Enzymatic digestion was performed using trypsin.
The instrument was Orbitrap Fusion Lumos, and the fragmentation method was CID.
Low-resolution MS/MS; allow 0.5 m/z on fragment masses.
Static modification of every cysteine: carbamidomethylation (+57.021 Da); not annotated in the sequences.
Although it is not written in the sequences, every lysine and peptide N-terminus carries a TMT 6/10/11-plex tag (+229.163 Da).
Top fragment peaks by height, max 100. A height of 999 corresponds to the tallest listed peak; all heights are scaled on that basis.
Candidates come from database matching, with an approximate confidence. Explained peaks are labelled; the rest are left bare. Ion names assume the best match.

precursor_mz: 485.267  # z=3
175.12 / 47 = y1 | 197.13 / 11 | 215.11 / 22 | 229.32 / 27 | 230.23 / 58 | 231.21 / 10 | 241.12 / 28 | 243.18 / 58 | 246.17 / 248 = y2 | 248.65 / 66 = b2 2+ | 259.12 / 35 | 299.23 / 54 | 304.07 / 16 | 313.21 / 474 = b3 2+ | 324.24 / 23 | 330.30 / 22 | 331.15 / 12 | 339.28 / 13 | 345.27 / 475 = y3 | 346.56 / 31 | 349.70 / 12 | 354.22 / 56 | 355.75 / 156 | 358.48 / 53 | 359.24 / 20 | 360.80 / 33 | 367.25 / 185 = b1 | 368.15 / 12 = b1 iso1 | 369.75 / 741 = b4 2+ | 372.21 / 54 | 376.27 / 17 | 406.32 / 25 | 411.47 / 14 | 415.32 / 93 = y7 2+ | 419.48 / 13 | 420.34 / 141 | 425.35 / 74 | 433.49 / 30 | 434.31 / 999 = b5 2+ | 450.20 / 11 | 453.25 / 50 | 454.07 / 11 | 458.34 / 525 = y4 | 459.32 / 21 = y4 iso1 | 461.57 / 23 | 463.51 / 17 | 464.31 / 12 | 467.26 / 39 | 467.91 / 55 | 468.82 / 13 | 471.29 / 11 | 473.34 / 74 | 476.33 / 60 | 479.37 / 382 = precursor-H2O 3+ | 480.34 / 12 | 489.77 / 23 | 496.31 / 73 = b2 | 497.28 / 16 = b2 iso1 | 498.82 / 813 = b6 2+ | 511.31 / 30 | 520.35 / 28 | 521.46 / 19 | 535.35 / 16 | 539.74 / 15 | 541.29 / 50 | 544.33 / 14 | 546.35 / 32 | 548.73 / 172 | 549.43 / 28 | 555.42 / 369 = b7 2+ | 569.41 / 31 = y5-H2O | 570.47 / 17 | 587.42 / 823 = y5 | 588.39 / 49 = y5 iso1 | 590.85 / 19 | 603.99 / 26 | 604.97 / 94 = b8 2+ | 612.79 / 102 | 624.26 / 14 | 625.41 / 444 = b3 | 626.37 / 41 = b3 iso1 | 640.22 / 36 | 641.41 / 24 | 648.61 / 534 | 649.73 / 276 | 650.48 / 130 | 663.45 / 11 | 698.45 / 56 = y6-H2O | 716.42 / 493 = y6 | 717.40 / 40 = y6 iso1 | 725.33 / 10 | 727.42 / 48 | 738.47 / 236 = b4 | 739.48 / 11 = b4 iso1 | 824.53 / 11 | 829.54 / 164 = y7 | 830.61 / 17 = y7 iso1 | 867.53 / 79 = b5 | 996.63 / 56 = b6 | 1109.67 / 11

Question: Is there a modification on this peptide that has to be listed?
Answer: The answer is no.

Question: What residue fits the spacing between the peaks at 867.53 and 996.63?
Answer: It works out to 129.10, which fits glutamate (E) (residue mass 129.04).

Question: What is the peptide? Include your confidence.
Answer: HEELEELVAR [99%]

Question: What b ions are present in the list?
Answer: b1, b2, b3, b4, b5, b6, b7 and b8.